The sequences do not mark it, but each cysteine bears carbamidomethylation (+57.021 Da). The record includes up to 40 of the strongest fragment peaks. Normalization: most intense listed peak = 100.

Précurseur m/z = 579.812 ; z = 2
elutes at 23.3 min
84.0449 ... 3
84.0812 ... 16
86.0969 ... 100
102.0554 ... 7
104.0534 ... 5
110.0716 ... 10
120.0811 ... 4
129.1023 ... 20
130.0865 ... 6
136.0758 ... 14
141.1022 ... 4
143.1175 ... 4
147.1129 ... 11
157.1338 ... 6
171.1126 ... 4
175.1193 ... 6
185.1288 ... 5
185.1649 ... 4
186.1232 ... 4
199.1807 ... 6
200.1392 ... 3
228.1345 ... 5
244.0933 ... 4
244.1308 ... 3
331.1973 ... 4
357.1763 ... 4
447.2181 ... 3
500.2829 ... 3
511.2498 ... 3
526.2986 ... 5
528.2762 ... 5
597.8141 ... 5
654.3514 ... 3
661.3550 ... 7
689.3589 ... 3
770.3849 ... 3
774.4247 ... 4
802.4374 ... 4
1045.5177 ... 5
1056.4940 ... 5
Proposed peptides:
- INELYHLEK, very strong
Mods: none
Monoisotopic mass: 1157.6081 Da
Matched intensity: 70%
From protein: UPF0291 protein ANACAC_01676 (ANACAC_01676, B0MDN3)
Species: Anaerostipes caccae
Measured neutral mass: 1157.609 Da
Order taken from the database: L7-E8
What each peak is: imm(E-H2O) at 84.0449; imm(K-NH3) at 84.0812; imm(L/I) at 86.0969; imm(E) at 102.0554; imm(H) at 110.0716; y1-H2O at 129.1023; y1-NH3 at 130.0865; imm(Y) at 136.0758; y1 at 147.1129; a2 at 200.1392; b2 at 228.1345; internal NE at 244.0933; b3 at 357.1763; y4 at 526.2986; y5 at 689.3589; b6 at 770.3849; y6 at 802.4374; y8 at 1045.5177

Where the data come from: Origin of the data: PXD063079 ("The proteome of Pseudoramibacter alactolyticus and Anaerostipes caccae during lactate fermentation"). Species in the dataset: Anaerostipes caccae and Pseudoramibacter alactolyticus. Proteins were cut into peptides with trypsin. MS instrument: Q Exactive | fragmentation: HCD.